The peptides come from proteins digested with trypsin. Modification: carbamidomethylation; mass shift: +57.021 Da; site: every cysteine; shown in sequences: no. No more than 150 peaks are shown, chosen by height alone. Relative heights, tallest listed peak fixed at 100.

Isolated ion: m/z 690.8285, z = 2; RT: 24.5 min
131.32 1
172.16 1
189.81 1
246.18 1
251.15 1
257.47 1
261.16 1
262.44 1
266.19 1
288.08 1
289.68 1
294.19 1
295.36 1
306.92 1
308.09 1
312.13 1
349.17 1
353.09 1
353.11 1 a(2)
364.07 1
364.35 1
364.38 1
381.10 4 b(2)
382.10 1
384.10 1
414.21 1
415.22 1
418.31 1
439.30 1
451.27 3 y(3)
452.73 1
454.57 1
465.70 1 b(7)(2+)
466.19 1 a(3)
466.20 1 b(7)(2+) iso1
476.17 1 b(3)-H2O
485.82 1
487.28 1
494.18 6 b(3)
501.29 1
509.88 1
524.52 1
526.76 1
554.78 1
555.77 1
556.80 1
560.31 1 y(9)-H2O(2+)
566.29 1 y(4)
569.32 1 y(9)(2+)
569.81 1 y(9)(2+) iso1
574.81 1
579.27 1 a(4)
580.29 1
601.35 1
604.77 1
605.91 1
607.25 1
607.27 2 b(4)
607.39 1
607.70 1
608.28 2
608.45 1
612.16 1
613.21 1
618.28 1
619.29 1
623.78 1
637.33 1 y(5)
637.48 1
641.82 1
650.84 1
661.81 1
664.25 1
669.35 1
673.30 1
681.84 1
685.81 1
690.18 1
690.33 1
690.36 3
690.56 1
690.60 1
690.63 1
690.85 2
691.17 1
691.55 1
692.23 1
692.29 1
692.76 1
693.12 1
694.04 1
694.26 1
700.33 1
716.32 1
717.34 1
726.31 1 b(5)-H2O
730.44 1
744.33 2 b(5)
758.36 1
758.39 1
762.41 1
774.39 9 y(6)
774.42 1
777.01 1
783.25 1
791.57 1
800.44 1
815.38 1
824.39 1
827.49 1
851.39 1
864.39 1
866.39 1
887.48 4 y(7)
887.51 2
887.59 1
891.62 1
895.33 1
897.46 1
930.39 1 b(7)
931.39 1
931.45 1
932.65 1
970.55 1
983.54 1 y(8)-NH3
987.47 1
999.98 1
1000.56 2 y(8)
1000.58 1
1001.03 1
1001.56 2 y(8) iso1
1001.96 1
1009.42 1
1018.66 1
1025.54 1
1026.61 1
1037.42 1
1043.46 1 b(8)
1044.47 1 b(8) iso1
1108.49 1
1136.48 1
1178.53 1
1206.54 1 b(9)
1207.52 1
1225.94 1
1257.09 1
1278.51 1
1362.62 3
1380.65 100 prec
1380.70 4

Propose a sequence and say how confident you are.
#1 Y(+79.97)HIIHADIYR (99%)